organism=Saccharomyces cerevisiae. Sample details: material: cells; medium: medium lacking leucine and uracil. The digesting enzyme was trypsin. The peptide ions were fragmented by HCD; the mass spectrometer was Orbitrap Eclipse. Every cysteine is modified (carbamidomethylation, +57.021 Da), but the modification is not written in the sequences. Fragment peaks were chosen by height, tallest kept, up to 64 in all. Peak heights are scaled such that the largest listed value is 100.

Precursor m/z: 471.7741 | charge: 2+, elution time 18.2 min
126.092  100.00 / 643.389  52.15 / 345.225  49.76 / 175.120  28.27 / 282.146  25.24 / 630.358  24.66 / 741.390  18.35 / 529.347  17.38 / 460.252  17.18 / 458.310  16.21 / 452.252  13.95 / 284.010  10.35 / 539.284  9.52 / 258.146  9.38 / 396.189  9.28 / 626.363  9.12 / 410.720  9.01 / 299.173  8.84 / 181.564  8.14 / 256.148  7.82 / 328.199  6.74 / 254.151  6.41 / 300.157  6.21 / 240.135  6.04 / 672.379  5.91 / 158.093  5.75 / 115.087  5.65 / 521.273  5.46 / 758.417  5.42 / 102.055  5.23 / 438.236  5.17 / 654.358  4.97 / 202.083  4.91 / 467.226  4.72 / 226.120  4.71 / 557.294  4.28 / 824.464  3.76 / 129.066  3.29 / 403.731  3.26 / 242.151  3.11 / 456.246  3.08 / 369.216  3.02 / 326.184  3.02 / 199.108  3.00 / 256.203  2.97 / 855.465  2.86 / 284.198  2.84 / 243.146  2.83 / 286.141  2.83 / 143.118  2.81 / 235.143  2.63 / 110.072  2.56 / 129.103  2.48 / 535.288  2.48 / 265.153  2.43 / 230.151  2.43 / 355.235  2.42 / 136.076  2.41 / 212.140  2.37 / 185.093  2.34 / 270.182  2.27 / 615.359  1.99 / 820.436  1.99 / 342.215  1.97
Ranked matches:
* EK(+42.01)NALK(+42.01)R (confidence 90%)
Theoretical neutral mass: 941.5294 Da
Mass error: +4.5 ppm
Explained intensity: 58%
Taxon: Saccharomyces cerevisiae
Order taken from the database: E1-K2
Annotation: y(1) +R 175.12 | y(2) +K(+42.01) 345.23 | y(3) +L 458.31 | y(4) +A 529.35 | y(5) +N 643.39 | b(2) +EK(+42.01) 300.16 | y(1)-NH3 158.09 | y(2)-NH3 328.20 | y(5)-NH3 626.36 | b(2)-H2O 282.15 | b(3)-H2O 396.19 | b(4)-H2O 467.23 | a(1) 102.06 | int(NAL) 299.17 | int(ALK(+42.01)) 355.24 | imm. K(ac)-NH3 126.09 | imm. K(ac) 143.12